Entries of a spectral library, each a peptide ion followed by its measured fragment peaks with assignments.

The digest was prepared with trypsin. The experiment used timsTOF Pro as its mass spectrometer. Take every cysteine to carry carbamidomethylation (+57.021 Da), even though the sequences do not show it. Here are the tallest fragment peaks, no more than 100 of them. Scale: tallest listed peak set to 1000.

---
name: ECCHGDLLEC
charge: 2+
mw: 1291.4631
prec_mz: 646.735
mz_array: [272.065, 290.078, 292.443, 293.084, 301.090, 310.111, 321.066, 364.107, 372.107, 375.076, 397.195, 411.698, 430.621, 436.144, 436.653, 439.150, 441.289, 453.116, 465.202, 470.138, 489.114, 493.147, 493.186, 497.130, 499.690, 501.168, 504.634, 526.188, 527.147, 534.121, 536.280, 544.199, 553.171, 555.191, 557.076, 564.226, 569.154, 575.910, 581.201, 584.217, 590.677, 591.712, 598.148, 598.678, 599.319, 600.323, 617.235, 617.278, 621.641, 627.737, 630.851, 631.722, 634.590, 638.222, 639.216, 640.725, 642.592, 644.187, 648.603, 665.324, 671.122, 673.169, 684.299, 689.994, 701.305, 717.383, 741.200, 759.212, 760.203, 760.226, 770.242, 780.912, 787.255, 816.408, 820.436, 826.288, 841.741, 844.293, 845.308, 846.301, 854.280, 856.312, 856.335, 864.327, 872.290, 874.284, 874.317, 887.452, 899.929, 922.444, 958.383, 967.364, 968.370, 985.380, 987.366, 1010.251, 1038.427, 1114.420, 1116.372, 1116.415]
intensity_array: [81, 155, 71, 81, 77, 136, 162, 71, 79, 82, 75, 67, 78, 96, 86, 73, 69, 74, 67, 110, 67, 95, 88, 92, 95, 75, 99, 65, 71, 65, 74, 82, 79, 110, 75, 66, 161, 84, 79, 101, 68, 78, 70, 75, 71, 140, 67, 81, 81, 69, 77, 138, 74, 132, 81, 67, 108, 198, 88, 93, 74, 70, 75, 75, 86, 69, 318, 466, 107, 117, 65, 85, 69, 86, 78, 167, 67, 302, 70, 84, 337, 90, 206, 86, 1000, 88, 66, 239, 83, 103, 89, 76, 120, 461, 211, 68, 73, 345, 75, 172]
label: ["b2-H2O", "b2", null, null, null, "int. HGD", null, null, null, null, null, null, null, null, "b7^2", null, null, null, null, "int. CHGD", null, null, null, null, null, null, null, null, null, null, null, null, null, null, null, null, "b4-H2O", null, null, null, null, null, null, null, null, null, null, null, null, null, null, null, null, "precursor-NH3^2", null, null, null, "b5", null, null, null, null, null, null, null, null, "b6-H2O", "b6", null, null, null, null, null, null, null, null, null, null, null, null, "b7-H2O", null, null, null, "b7", null, null, null, null, null, null, "b8-H2O", null, "b8", null, null, null, "b9", null, null]
Chance of being right: 98%

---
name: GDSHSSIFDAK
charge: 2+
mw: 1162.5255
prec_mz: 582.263
mz_array: [220.104, 225.090, 225.097, 229.136, 252.127, 278.065, 315.163, 319.644, 328.645, 329.154, 330.101, 333.180, 335.347, 336.180, 343.201, 351.130, 359.160, 361.115, 369.151, 389.211, 390.679, 397.133, 398.144, 399.152, 407.198, 410.246, 421.134, 426.217, 436.090, 438.171, 440.164, 444.724, 452.729, 457.718, 461.236, 465.216, 465.704, 471.190, 473.228, 476.210, 480.245, 482.262, 484.176, 485.169, 485.234, 487.725, 493.250, 496.241, 512.241, 541.204, 543.210, 545.257, 545.868, 546.293, 553.190, 553.756, 564.752, 571.207, 572.203, 572.276, 573.221, 573.268, 576.308, 579.249, 584.286, 593.320, 593.332, 603.250, 616.355, 639.288, 648.257, 656.291, 666.226, 666.279, 680.361, 684.287, 685.322, 694.115, 740.375, 745.358, 749.373, 756.311, 767.377, 767.396, 774.342, 775.070, 775.332, 805.029, 822.370, 831.346, 845.371, 856.364, 900.360, 904.442, 918.486, 929.383, 933.538, 946.381, 954.426, 1017.418]
intensity_array: [102, 173, 124, 91, 219, 92, 109, 111, 97, 118, 95, 130, 92, 94, 117, 174, 115, 93, 378, 127, 122, 100, 97, 108, 138, 161, 118, 90, 106, 118, 91, 123, 382, 132, 143, 97, 120, 147, 94, 89, 266, 89, 612, 169, 110, 128, 123, 279, 124, 106, 103, 87, 143, 119, 127, 289, 102, 479, 204, 103, 159, 115, 114, 88, 140, 111, 104, 89, 90, 112, 102, 175, 136, 596, 380, 533, 188, 92, 118, 93, 161, 90, 895, 240, 105, 115, 259, 88, 118, 121, 117, 96, 128, 294, 94, 148, 114, 1000, 99, 89]
label: [null, null, null, null, null, null, "y3-H2O", null, null, null, null, "y3", null, null, null, null, null, null, null, null, null, null, null, null, null, null, null, null, null, null, null, null, "y8^2", null, null, null, null, null, null, null, "y4", null, "b5", null, null, "y9-NH3^2", null, "y9^2", null, null, "a6", "y10-NH3^2", null, null, "b6-H2O", "y10^2", null, "b6", null, null, null, "precursor-H2O^2", "y5-NH3", null, null, null, "y5", null, null, null, null, null, null, "b7-H2O", "y6", "b7", null, null, null, null, "y7-H2O", null, null, "y7", null, null, null, null, null, "b8", null, null, null, "y8", null, null, null, "b9", null, "b10"]
Chance of being right: 99%

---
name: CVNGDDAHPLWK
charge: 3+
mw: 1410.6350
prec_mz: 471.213
mz_array: [217.104, 220.140, 232.064, 233.110, 253.045, 260.102, 288.162, 289.165, 302.157, 312.095, 316.162, 333.187, 337.102, 339.103, 343.080, 343.680, 346.121, 350.058, 355.057, 375.209, 386.011, 391.237, 398.095, 401.147, 401.249, 402.115, 404.123, 415.243, 421.186, 430.100, 433.725, 445.168, 446.111, 446.278, 450.173, 456.130, 464.187, 464.246, 466.141, 468.178, 468.193, 473.169, 478.155, 494.154, 501.121, 506.151, 506.277, 518.085, 519.749, 524.742, 528.213, 536.158, 543.320, 544.324, 546.336, 548.173, 552.784, 554.195, 555.033, 563.707, 566.201, 567.196, 572.119, 582.219, 583.280, 586.142, 593.186, 593.203, 593.405, 610.214, 617.278, 621.180, 623.301, 643.352, 662.367, 664.017, 665.226, 672.226, 676.348, 678.307, 680.269, 685.242, 691.239, 696.223, 696.247, 697.301, 699.213, 709.284, 715.223, 747.312, 751.413, 754.273, 777.337, 792.348, 803.322, 815.290, 963.402, 967.927, 1048.465, 1048.485]
intensity_array: [119, 111, 135, 139, 124, 117, 137, 153, 121, 108, 161, 696, 120, 106, 141, 167, 163, 118, 117, 137, 141, 106, 110, 124, 164, 148, 120, 130, 108, 165, 155, 202, 123, 339, 125, 290, 124, 112, 110, 380, 105, 156, 108, 146, 119, 110, 133, 131, 113, 399, 108, 114, 975, 1000, 148, 123, 115, 128, 109, 132, 107, 140, 122, 210, 122, 115, 222, 188, 108, 196, 127, 193, 115, 137, 505, 147, 121, 106, 114, 109, 107, 122, 109, 202, 118, 119, 143, 114, 106, 124, 334, 117, 175, 112, 138, 107, 147, 110, 108, 112]
label: [null, null, null, null, null, "b2", null, null, null, null, "y2-NH3", "y2", null, null, null, null, null, null, null, null, null, null, null, null, null, null, null, null, null, null, "y7^2", null, null, null, null, null, null, null, null, null, null, null, null, null, null, null, null, null, "y9^2", null, null, null, "y4", null, null, null, null, null, null, null, null, null, null, null, null, null, null, null, null, null, null, null, null, null, null, null, null, null, null, null, null, null, null, null, null, null, null, null, "b7-NH3", null, "y6", null, null, null, null, null, null, null, null, null]
Chance of being right: 99%